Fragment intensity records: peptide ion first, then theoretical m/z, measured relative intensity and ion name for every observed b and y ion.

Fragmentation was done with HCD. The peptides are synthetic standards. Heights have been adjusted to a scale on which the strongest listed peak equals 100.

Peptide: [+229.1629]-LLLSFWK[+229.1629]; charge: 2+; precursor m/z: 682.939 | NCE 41
343.254	100	b1
376.276	52	y1
456.338	79	b2
562.355	45	y2
569.422	40	b3
656.454	38	b4
709.423	23	y3
796.456	37	y4
803.523	12	b5
909.540	20	y5
989.602	4	b6
1022.624	16	y6

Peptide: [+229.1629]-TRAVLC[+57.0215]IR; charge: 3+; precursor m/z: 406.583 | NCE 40
175.119	100	y1
244.163	28	b2(2+)
279.682	11	b3(2+)
288.203	17	y2
329.216	24	b4(2+)
331.218	14	b1
385.758	21	b5(2+)
444.266	2	y7(2+)
448.234	46	y3
465.773	10	b6(2+)
558.356	2	b3
561.318	62	y4
657.424	7	b4
660.386	23	y5
731.423	27	y6
770.509	4	b5

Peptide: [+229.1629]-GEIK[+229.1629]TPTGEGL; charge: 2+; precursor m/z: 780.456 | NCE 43
132.102	5	y1
189.123	9	y2
287.192	19	b1
318.166	1	y3
375.187	2	y4
416.234	100	b2
476.235	3	y5
494.316	26	b5(2+)
529.318	42	b3
573.288	14	y6
593.366	8	b7(2+)
621.877	9	b8(2+)
674.336	4	y7
686.398	6	b9(2+)
714.909	4	b10(2+)
886.576	7	b4
1031.593	6	y8
1144.677	2	y9

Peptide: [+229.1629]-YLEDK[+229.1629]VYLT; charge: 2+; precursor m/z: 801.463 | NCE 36
233.150	2	y2
393.234	40	b1
506.318	22	b2
554.326	52	b5(2+)
603.860	69	b6(2+)
635.360	22	b3
685.392	100	b7(2+)
741.934	43	b8(2+)
750.387	80	b4
852.539	31	y5
967.566	10	y6
1096.609	11	y7
1107.645	4	b5
1206.714	3	b6
1209.693	15	y8
1369.777	1	b7

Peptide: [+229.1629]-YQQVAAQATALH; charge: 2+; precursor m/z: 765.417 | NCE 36
156.077	100	y1
269.161	16	y2
340.198	4	y3
393.234	6	b1
521.292	8	b2
649.351	18	b3
748.419	30	b4
819.456	28	b5
890.493	20	b6
1018.552	10	b7
1089.589	9	b8
1190.637	10	b9
1261.674	4	b10

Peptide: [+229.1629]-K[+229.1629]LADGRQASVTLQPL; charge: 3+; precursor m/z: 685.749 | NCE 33
132.102	5	y1
229.155	100	y2
294.218	2	b1(2+)
350.760	1	b2(2+)
386.278	1	b3(2+)
443.792	7	b4(2+)
550.353	1	b6(2+)
587.428	6	b1
614.382	1	b7(2+)
649.901	2	b8(2+)
693.417	6	b9(2+)
700.512	1	b2
742.951	8	b10(2+)
793.475	33	b11(2+)
850.017	29	b12(2+)
886.576	11	b4
914.046	52	b13(2+)

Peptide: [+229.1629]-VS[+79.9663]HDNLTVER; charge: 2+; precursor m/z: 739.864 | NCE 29
175.119	70	y1
304.162	11	y2
329.239	50	b1
403.230	10	y3
431.687	4	b5(2+)
488.229	3	b6(2+)
496.237	13	b2
504.278	13	y4
538.752	3	b7(2+)
617.362	8	y5
652.808	4	b9(2+)
731.405	100	y6
748.323	22	b4
846.432	17	y7
862.366	3	b5
975.450	3	b6
983.490	50	y8
1150.489	4	y9
1304.609	5	b9

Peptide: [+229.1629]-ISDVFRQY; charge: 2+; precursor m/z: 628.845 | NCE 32
182.081	14	y1
310.140	8	y2
343.254	23	b1
466.241	9	y3
474.279	46	b6(2+)
538.309	9	b7(2+)
545.313	100	b3
644.382	60	b4
712.378	80	y5
791.450	33	b5
827.405	7	y6
914.437	48	y7

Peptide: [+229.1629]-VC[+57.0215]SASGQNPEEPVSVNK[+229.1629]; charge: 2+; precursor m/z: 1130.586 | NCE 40
329.239	61	b1
376.276	50	y1
489.269	48	b2
490.319	72	y2
576.301	51	b3
589.387	26	y3
647.338	53	b4
676.419	68	y4
734.370	43	b5
775.488	7	y5
791.392	36	b6
807.420	1	y13(2+)
872.540	100	y6
919.451	61	b7
1001.583	15	y7
1033.493	89	b8
1227.678	33	y9
1259.589	20	b10
1341.721	5	y10
1388.631	20	b11
1485.684	1	b12
1526.801	1	y12
1584.753	3	b13
1613.833	2	y13

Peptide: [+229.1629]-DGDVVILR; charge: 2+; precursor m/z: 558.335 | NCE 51
175.119	33	y1
288.203	4	y2
345.197	6	b1
401.287	2	y3
402.219	3	b2
500.355	2	y4
517.246	100	b3
599.424	8	y5
616.314	28	b4
715.382	7	b5
771.472	2	y7

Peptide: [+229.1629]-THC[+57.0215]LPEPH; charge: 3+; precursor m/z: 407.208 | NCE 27
156.077	30	y1
234.642	11	b2(2+)
240.116	9	y4(2+)
253.130	100	y2
314.657	89	b3(2+)
331.218	9	b1
371.199	29	b4(2+)
382.172	3	y3
468.277	48	b2
479.225	46	y4
484.247	10	b6(2+)
592.309	8	y5
628.307	25	b3
741.392	19	b4
752.340	3	y6